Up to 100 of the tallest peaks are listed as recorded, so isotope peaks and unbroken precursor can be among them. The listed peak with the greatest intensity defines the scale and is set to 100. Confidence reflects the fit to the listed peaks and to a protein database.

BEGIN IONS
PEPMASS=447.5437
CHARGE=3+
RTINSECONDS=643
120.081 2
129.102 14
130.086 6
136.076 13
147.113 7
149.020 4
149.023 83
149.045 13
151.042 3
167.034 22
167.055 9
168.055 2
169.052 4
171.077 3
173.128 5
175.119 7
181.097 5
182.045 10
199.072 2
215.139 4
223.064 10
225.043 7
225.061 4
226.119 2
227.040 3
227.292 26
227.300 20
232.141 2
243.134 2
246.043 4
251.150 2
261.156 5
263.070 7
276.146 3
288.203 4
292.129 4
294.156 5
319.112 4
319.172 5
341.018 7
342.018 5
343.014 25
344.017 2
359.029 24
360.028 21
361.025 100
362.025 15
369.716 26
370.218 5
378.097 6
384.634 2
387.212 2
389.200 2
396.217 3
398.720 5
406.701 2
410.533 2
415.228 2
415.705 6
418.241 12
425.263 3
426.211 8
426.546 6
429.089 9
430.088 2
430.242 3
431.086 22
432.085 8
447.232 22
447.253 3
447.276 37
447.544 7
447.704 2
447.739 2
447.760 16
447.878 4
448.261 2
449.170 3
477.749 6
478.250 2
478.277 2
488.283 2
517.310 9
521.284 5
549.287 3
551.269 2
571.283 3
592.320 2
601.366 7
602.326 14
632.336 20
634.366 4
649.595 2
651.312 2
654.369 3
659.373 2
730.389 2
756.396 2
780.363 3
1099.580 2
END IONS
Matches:
1. [Gln->pyro-Glu]-QGAM[Oxidation]YHTQHLR (prob. 90%)
Theoretical neutral mass: 1339.6092 Da
Error: +0.1 ppm
Matched intensity: 8%
Backbone bonds with an ion: 8 of 10
Source protein: Tensin-1 (TNS1, Q9HBL0)
Taxon: Homo sapiens
Observed mass: 1339.609 Da
Residues whose order the peaks leave open: G2-A3, T7-Q8
Annotated peaks:
136.076 → Imm-Y
426.211 → parent-CH4SO^3
175.119 → y_1
447.544 → parent^3
477.749 → y_7^2
426.546 → parent-CH4SO^3 M+1
319.172 → y_5-NH3^2
288.203 → y_2
396.217 → y_6^2
425.263 → y_3
654.369 → y_5
410.533 → y_10^3
387.212 → y_6-H2O^2
478.250 → y_7^2 M+1
551.269 → y_8^2

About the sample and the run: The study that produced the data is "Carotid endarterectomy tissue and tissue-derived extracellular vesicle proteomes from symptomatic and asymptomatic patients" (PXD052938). Origin (species): Homo sapiens. Tissue was pulverised and extracted in RIPA buffer. EVs were isolated by collagenase digestion, size exclusion chromatography and density gradient ultracentrifugation. Digestion used the PreOmics iST kit (Lys-C/trypsin). Label-free LC-MS/MS was run on an Orbitrap Exploris 480. Digested with trypsin. Measured on Orbitrap Exploris 480 (HCD).